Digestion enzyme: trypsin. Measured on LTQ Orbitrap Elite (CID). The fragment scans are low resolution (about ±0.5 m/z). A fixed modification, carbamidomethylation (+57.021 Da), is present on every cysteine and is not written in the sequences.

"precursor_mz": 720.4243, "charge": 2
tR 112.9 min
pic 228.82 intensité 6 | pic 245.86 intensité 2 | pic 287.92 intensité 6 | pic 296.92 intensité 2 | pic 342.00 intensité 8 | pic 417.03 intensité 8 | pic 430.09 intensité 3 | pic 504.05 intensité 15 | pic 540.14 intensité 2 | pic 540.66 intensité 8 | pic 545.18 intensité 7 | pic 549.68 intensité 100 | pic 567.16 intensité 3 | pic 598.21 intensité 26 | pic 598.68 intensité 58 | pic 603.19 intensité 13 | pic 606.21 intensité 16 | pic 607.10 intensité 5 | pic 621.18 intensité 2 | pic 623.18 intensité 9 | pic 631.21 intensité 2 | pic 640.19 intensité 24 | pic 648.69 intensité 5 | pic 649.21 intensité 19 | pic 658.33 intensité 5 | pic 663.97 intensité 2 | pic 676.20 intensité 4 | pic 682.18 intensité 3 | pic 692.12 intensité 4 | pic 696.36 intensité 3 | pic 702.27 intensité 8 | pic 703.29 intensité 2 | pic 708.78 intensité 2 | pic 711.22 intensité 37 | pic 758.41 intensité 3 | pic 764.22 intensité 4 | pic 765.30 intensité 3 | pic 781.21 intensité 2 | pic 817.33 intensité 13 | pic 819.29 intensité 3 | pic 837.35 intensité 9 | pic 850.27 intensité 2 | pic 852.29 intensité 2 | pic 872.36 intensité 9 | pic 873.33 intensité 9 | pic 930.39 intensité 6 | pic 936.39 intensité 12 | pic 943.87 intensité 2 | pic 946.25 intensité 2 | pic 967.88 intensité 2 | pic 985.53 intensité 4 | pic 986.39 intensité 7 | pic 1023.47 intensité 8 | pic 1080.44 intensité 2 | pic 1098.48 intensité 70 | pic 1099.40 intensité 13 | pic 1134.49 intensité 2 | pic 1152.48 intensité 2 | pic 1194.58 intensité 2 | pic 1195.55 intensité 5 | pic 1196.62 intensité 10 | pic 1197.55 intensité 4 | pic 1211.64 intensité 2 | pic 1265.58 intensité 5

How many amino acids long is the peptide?
Number of residues: 13.

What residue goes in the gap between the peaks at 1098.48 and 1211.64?
The residue matching the gap of 113.16 is leucine or isoleucine (L/I), residue mass 113.08.

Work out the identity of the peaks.
y2 +IR at 287.92, y3 +E at 417.03, y4 +S at 504.05, y5 +V at 603.19, y7 +TL at 817.33, y8 +L at 930.39, y10 +PA at 1098.48, y10^2 at 549.68, y11 +L at 1211.64, b2 +DL at 228.82, b3 +L at 342.00, b6 +PAL at 623.18, b8 +TL at 837.35, b9 +V at 936.39, b10 +S at 1023.47, b11 +E at 1152.48, b12 +I at 1265.58, y10-H2O at 1080.44, y11-NH3 at 1194.58, b8-H2O at 819.29, b11-H2O at 1134.49, a7 at 696.36, y11^2 or b6-NH3 at 606.21, p-H2O^2 at 711.22, y10+i at 1099.40

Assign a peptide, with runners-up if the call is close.
1. DLLPALTLVSEIR - confident, 99%

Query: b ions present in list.
b2, b3, b6, b8, b9, b10, b11 and b12.

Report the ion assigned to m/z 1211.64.
m/z 1211.64 represents y11, namely the last 11 residues (LPALTLVSEIR), charge 1+.

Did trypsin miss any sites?
No, none.

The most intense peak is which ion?
The ion at m/z 549.68 is y10^2, corresponding to the last 10 residues (PALTLVSEIR), charge 2+.